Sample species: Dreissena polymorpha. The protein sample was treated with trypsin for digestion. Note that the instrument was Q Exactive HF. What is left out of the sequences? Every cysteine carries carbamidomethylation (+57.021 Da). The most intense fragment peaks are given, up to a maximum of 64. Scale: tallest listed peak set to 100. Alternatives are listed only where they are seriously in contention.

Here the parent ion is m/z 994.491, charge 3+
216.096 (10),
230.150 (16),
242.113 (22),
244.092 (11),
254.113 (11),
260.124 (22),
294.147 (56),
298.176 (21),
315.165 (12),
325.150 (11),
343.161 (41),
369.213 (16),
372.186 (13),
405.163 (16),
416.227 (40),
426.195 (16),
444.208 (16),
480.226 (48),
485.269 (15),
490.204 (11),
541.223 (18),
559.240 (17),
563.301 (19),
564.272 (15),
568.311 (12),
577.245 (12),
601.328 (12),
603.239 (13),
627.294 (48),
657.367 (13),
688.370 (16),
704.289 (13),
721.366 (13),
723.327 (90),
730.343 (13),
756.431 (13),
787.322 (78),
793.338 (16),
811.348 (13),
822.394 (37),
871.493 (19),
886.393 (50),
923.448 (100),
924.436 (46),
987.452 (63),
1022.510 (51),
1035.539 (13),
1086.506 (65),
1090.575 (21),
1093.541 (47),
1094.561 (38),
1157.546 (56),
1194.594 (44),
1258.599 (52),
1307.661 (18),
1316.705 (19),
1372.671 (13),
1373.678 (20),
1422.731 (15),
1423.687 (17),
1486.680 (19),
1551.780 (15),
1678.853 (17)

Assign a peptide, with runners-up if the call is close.
#1 TASTTDYALTTIKQDLTAVTVCFWM[Oxidation]K - 99%

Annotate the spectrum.
- y_7-CH4SO, 923.448
- y_5-CH4SO, 723.327
- y_5, 787.322
- y_8, 1086.506
- y_7, 987.452
- y_2, 294.147
- y_9, 1157.546
- y_10, 1258.599
- y_8-CH4SO, 1022.510
- y_6, 886.393
- y_3, 480.226
- y_4, 627.294
- y_9-CH4SO, 1093.541
- b_9, 924.436
- y_20-NH3++, 1194.594
- b_4-H2O, 343.161
- y_3-CH4SO, 416.227
- y_6-CH4SO, 822.394
- b_3-H2O, 242.113
- b_3, 260.124
- y_14-CH4SO, 1678.853
- b_6-H2O, 559.240
- y_2-CH4SO, 230.150
- internal STTD, 405.163
- b_8-H2O, 793.338
- b_5-H2O, 444.208
- internal IKQD, 485.269
- internal KQD, 372.186
- b_8, 811.348
- b_6, 577.245
- internal QD, 244.092
- internal QD-CO, 216.096